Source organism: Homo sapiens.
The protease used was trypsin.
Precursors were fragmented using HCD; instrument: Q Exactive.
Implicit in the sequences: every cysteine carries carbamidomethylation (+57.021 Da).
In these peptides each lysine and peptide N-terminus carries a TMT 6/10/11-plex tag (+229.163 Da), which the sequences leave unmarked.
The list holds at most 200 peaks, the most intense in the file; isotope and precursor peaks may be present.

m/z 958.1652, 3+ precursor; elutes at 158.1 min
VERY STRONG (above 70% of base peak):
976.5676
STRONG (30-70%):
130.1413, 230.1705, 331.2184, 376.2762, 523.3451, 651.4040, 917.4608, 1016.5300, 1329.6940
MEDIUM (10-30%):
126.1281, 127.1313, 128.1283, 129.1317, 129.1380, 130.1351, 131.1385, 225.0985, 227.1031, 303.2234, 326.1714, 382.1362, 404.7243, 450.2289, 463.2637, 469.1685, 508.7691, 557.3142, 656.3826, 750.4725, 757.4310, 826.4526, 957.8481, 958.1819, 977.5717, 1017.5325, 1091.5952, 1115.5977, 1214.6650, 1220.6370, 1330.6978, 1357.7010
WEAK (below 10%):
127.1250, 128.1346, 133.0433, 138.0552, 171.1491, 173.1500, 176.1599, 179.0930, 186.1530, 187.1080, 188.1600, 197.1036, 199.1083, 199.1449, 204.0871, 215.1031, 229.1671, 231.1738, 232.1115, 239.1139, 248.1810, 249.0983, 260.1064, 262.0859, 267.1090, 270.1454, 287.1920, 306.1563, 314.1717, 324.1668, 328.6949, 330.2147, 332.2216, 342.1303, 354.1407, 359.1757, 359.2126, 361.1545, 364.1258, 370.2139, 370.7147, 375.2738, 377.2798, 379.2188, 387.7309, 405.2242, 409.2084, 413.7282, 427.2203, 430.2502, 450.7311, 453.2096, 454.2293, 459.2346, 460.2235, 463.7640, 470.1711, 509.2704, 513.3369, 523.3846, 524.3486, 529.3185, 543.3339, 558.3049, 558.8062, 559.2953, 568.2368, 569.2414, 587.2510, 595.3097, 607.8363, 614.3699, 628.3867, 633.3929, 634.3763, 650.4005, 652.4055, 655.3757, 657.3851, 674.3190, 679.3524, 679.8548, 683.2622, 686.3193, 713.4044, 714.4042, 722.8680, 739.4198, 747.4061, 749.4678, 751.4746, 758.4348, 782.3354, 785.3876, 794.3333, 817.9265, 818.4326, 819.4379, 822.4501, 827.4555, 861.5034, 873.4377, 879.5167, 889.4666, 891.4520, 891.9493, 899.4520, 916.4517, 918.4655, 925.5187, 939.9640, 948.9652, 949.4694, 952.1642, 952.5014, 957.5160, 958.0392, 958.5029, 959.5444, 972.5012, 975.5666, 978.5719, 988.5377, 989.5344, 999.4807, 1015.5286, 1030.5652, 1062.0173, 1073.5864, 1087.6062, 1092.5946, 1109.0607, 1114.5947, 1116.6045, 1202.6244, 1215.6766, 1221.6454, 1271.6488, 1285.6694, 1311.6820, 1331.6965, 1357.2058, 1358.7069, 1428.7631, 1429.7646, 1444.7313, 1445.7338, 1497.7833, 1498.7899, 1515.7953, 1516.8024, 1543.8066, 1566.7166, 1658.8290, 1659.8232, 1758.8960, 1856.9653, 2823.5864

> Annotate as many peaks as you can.
126.1281 tag reporter; 127.1250 tag reporter; 127.1313 tag reporter; 128.1283 tag reporter; 128.1346 tag reporter; 129.1317 tag reporter; 129.1380 tag reporter; 130.1351 tag reporter; 130.1413 tag reporter; 131.1385 tag reporter; 133.0433 imm C(cam); 171.1491 internal VV-CO; 187.1080 internal VS; 197.1036 internal SH-CO; 199.1083 internal PE-CO; 199.1449 internal VV; 215.1031 internal VD; 225.0985 internal SH; 227.1031 internal PE; 230.1705 cleaved tag; 231.1738 cleaved tag isotope; 232.1115 internal CV-CO; 239.1139 internal HE-CO; 249.0983 internal HE-H2O; 260.1064 internal CV; 262.0859 internal TC; 267.1090 internal HE; 303.2234 a(1); 306.1563 internal VSH-H2O; 314.1717 internal VVD; 324.1668 internal VSH; 326.1714 internal PEV; 331.2184 b(1); 332.2216 b(1) isotope; 342.1303 internal EDP; 354.1407 internal SHE; 359.1757 internal CVV; 361.1545 internal VTC; 364.1258 internal HED-H2O; 376.2762 y(1); 377.2798 y(1) isotope; 382.1362 internal HED; 427.2203 internal PEVT; 453.2096 internal VSHE; 454.2293 internal PEVQ; 460.2235 internal VTCV; 469.1685 internal SHED; 470.1711 internal SHED isotope; 523.3451 y(2); 524.3486 y(2) isotope; 529.3185 a(3); 557.3142 b(3); 587.2510 internal PEVTC; 628.3867 a(4); 633.3929 y(3)-H2O; 634.3763 y(3)-NH3; 651.4040 y(3); 652.4055 y(3) isotope; 656.3826 b(4); 657.3851 b(4) isotope; 679.3524 y(9)++; 679.8548 y(9)++ isotope; 686.3193 internal PEVTCV; 722.8680 y(10)++; 739.4198 b(5)-H2O; 750.4725 y(4); 751.4746 y(4) isotope; 757.4310 b(5); 758.4348 b(5) isotope; 817.9265 b(13)-H2O++; 818.4326 b(13)-H2O++ isotope; 861.5034 y(5)-H2O; 879.5167 y(5); 889.4666 a(6); 891.4520 b(14)++; 891.9493 b(14)++ isotope; 899.4520 b(6)-H2O; 917.4608 b(6); 918.4655 b(6) isotope; 939.9640 b(15)-H2O++; 948.9652 b(15)++; 949.4694 b(15)++ isotope; 952.1642 parent-H2O+++; 952.5014 parent-H2O+++ isotope; 976.5676 y(6); 977.5717 y(6) isotope; 978.5719 y(6) 2nd isotope; 988.5377 a(7); 989.5344 a(7) isotope; 1016.5300 b(7); 1017.5325 b(7) isotope; 1062.0173 b(17)++; 1073.5864 y(7)-H2O; 1087.6062 a(8); 1091.5952 y(7); 1092.5946 y(7) isotope; 1109.0607 y(17)++; 1115.5977 b(8); 1116.6045 b(8) isotope; 1202.6244 y(8)-H2O; 1214.6650 b(9); 1215.6766 b(9) isotope; 1220.6370 y(8); 1221.6454 y(8) isotope; 1271.6488 y(20)++; 1311.6820 b(10)-H2O; 1329.6940 b(10); 1330.6978 b(10) isotope; 1331.6965 b(10) 2nd isotope; 1357.7010 y(9); 1358.7069 y(9) isotope; 1428.7631 b(11); 1429.7646 b(11) isotope; 1444.7313 y(10); 1445.7338 y(10) isotope; 1497.7833 b(12)-H2O; 1498.7899 b(12)-H2O isotope; 1515.7953 b(12); 1516.8024 b(12) isotope; 1543.8066 y(11); 1658.8290 y(12); 1659.8232 y(12) isotope; 1856.9653 y(14)

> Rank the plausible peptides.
{"TPEVTCVVVDVSHEDPEVQFK": "99%"}

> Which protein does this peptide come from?
Immunoglobulin heavy constant gamma 3 (IGHG3, P01860), residues 186 to 206.

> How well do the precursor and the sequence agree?
Using the theoretical m/z of 958.1649, one obtains an error of +0.3 ppm.

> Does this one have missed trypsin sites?
Zero missed sites.

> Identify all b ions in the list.
b1, b3, b4, b5, b6, b7, b8, b9, b10, b11, b12, b14, b15 and b17.